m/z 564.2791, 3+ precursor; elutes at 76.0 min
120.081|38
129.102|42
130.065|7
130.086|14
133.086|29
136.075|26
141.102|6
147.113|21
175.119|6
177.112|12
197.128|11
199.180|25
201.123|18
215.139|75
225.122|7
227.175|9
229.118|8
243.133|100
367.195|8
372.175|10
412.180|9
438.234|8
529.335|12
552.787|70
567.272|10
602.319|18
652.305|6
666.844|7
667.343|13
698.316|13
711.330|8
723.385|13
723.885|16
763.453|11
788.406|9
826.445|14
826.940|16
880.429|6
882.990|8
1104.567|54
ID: FNKDFVEIMEAYGK
Estimated confidence: secure
PTMs: none
Formula: C78H115N17O23S
Intensity explained: 24%
Cleavages seen: 7 of 13
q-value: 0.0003
Order taken from the database: F1-F5, V6-E7, Y12-G13
Peak annotations:
120.081|38 (imm(F))
129.102|42 (y1-H2O)
130.065|7 (?)
130.086|14 (y1-NH3)
133.086|29 (?)
136.075|26 (imm(Y))
141.102|6 (?)
147.113|21 (y1)
175.119|6 (?)
177.112|12 (?)
197.128|11 (?)
199.180|25 (?)
201.123|18 (?)
215.139|75 (?)
225.122|7 (?)
227.175|9 (?)
229.118|8 (?)
243.133|100 (?)
367.195|8 (y3)
372.175|10 (?)
412.180|9 (?)
438.234|8 (y4)
529.335|12 (?)
552.787|70 (?)
567.272|10 (y5)
602.319|18 (?)
652.305|6 (b5)
666.844|7 (?)
667.343|13 (?)
698.316|13 (y6)
711.330|8 (?)
723.385|13 (?)
723.885|16 (?)
763.453|11 (?)
788.406|9 (?)
826.445|14 (?)
826.940|16 (?)
880.429|6 (b7)
882.990|8 (?)
1104.567|54 (?)

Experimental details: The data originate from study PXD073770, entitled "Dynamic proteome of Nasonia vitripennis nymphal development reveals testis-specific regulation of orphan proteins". Organism: Nasonia vitripennis. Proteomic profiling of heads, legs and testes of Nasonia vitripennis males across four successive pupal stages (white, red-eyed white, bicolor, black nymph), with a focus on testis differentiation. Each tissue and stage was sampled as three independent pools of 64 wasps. Digestion was done with trypsin. The experiment used Q Exactive HF as its mass spectrometer.